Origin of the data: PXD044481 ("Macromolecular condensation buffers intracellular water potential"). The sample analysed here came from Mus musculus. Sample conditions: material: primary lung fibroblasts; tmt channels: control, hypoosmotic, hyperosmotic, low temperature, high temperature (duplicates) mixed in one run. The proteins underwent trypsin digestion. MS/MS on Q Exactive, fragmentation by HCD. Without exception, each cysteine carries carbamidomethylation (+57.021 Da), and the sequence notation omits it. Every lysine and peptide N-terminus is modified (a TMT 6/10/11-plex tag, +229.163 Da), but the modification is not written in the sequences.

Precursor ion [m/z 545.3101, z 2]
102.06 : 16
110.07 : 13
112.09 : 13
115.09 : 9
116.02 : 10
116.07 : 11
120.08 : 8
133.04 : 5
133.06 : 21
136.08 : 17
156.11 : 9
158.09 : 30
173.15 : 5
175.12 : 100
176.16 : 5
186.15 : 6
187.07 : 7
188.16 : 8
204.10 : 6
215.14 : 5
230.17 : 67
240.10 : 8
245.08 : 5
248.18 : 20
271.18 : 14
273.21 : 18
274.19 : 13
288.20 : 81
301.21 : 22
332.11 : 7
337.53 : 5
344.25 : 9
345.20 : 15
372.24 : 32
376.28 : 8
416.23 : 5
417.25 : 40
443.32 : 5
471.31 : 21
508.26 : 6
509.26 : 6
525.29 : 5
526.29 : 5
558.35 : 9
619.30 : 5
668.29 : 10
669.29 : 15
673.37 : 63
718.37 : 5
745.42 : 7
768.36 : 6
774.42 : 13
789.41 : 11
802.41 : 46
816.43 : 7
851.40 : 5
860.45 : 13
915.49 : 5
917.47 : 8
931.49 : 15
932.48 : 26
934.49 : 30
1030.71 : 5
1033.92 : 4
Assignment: AAVSDELR
Est. probability: 99%
Modifications: only the fixed ones | Backbone bonds with an ion: 7 of 7 | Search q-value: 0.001 | Protein: FERM domain-containing protein 4A (Frmd4a, Q8BIE6) | Residues: 903-910 | Observed mass: 1088.606 Da
Ions assigned: 102.06 = Imm-E, 112.09 = Imm-R-NH3, 158.09 = y1-NH3, 175.12 = y1, 230.17 = cleaved tag, 245.08 = internal DE, 271.18 = y2-NH3, 273.21 = a1, 288.20 = y2, 301.21 = b1, 332.11 = internal SDE, 344.25 = a2, 372.24 = b2, 417.25 = y3, 443.32 = a3, 471.31 = b3, 558.35 = b4, 619.30 = y5, 673.37 = b5, 718.37 = y6, 774.42 = a6, 789.41 = y7, 802.41 = b6, 915.49 = b7